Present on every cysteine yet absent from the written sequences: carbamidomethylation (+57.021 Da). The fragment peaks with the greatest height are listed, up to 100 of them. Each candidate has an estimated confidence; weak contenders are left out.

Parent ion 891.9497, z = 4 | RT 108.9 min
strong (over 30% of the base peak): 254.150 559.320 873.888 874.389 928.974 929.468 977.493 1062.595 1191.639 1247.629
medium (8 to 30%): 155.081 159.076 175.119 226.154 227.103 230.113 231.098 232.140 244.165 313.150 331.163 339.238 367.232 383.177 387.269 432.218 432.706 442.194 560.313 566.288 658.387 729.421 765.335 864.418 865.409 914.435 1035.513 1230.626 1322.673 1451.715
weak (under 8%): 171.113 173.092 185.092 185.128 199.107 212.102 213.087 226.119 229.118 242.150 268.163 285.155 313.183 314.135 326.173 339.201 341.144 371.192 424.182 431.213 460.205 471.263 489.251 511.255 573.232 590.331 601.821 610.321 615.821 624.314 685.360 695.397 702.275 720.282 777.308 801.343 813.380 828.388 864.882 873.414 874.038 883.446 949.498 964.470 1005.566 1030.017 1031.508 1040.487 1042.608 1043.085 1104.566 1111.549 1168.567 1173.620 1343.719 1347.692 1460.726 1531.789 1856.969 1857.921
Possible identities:
- HGHVNYGVIPGVIYTTPEVANVGATEESLKAEGR | probable, 90%
Calculated mass: 3563.8009 Da | Error: -8.7 ppm | Share of listed intensity explained: 37% | Bonds covered: 17 of 33 | Protein's organism: Ruegeria pomeroyi | Neutral mass: 3563.770 Da | Order not fixed by the main ion series: H1-V4, N5-G7, P10-G11, P17-V19, N21-V22, G23-E27, S28-L29, A31-E32
Assignments:
b9 977.493
y18^2+ iso1 929.468
y12 1247.629
y18^2+ 928.974
y7^3+ 254.150
b8 864.418
y1 175.119
b11^2+ 566.288
int. GVIP 367.232
b7 765.335
int. GAT 230.113
y4 432.218
b7^2+ 383.177
y5 560.313
b12 1230.626
y2 232.140
b8^2+ 432.706
b9^2+ 489.251
int. PEV 326.173
y21^2+ 1111.549
a9 949.498
y18 1856.969
b12^2+ 615.821
y14 1460.726
y15 1531.789
int. PEVANV 610.321
y20^2+ 1030.017
b13 1343.719
b4 431.213
y12^2+ 624.314
int. VAN 285.155
y15^3+ 511.255
b3-H2O 314.135
int. GAT-H2O 212.102
int. IPG 268.163

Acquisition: The study's record names Alteromonas macleodii and Ruegeria pomeroyi DSS-3. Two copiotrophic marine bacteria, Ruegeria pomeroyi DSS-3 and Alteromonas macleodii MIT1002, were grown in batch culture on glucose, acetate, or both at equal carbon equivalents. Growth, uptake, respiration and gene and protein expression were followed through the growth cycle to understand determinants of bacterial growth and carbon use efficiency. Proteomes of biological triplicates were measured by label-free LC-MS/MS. Conditions of this sample: strain: DSS-3; material: cells; medium: acetate. The digest was prepared with trypsin. Mass spectrometer: Orbitrap Fusion.